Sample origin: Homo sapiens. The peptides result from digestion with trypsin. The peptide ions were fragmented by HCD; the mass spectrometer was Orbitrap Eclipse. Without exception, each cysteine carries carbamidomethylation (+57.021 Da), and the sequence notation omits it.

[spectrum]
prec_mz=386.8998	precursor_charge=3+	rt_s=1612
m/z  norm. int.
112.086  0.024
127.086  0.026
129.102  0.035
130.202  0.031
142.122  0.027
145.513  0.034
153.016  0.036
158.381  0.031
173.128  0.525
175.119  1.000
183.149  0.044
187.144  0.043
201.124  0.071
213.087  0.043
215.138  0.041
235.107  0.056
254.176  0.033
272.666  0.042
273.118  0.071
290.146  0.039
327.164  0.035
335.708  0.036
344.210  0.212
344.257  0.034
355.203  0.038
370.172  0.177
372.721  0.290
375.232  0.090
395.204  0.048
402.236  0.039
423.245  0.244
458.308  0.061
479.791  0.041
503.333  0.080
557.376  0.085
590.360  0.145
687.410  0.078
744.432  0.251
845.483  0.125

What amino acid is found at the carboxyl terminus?
Arginine, i.e. R.

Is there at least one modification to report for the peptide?
None to report.

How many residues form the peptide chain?
Length: 11 residues.

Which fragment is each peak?
175.119,y(1) +R
375.232,y(3) +LS
503.333,y(4) +K
590.360,y(5) +S
687.410,y(6) +P
344.210,y(6)++
744.432,y(7) +G
372.721,y(7)++
845.483,y(8) +T
423.245,y(8)++
479.791,y(9)++ +I
201.124,b(2) +SL
173.128,a(2)
187.144,internal IT-CO
215.138,internal IT
112.086,imm. R-NH3

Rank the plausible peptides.
SLITGPSKLSR - 99%

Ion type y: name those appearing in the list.
y1, y3, y4, y5, y6, y7, y8 and y9.

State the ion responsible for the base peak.
m/z 175.119 represents y(1), namely the last residue (R), charge 1+.